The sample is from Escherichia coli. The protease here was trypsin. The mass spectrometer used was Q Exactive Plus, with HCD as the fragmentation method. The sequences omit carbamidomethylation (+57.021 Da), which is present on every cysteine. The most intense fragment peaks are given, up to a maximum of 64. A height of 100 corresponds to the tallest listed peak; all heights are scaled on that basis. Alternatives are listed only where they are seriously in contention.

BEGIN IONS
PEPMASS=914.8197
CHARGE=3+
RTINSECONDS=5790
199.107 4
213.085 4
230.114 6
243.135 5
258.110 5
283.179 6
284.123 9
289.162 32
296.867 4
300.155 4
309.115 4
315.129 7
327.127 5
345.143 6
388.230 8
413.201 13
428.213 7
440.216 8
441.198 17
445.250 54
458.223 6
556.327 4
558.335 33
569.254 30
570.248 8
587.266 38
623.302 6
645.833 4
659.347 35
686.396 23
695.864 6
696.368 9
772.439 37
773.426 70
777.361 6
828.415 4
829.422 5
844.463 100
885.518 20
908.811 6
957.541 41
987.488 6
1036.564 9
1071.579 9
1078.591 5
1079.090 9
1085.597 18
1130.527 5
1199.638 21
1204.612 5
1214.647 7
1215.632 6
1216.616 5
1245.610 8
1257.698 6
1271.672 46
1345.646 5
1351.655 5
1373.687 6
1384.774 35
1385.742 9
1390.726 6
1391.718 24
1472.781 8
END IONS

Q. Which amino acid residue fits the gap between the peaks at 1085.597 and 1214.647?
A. The difference is 129.050, which corresponds to glutamate (E), residue mass 129.043.

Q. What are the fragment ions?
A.
y(2) +NR	289.16
y(3) +V	388.23
y(4) +G	445.25
y(5) +L	558.34
y(6) +Q	686.40
y(7) +S	773.43
y(8) +A	844.46
y(9) +L	957.54
y(10) +Q	1085.60
y(11) +E	1214.65
y(12) +G	1271.67
y(20) 2+	1078.59
b(2) +QT	230.11
b(3) +D	345.14
b(4) +L	458.22
b(5) +E	587.27
b(11)	1245.61
b(11) 2+	623.30
b(15) 2+	829.42
b(2)-NH3	213.09
b(3)-H2O	327.13
b(4)-H2O	440.22
b(4)-NH3	441.20
b(5)-H2O	569.25
parent-H2O 3+	908.81
LE internal	243.14
EQ internal	258.11
EPG internal	284.12
LGE internal	300.16
GEQ internal	315.13
LGEQ internal	428.21
PGKYNV internal	659.35
y(20) 2+ isotope	1079.09

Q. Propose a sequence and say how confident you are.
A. QTDLEPGKYNVILGEQLASQLGVNR
Match probability: 99%

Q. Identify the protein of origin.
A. Lipoprotein-releasing system transmembrane protein LolC (lolC, P0ADC5), residues 134 to 158.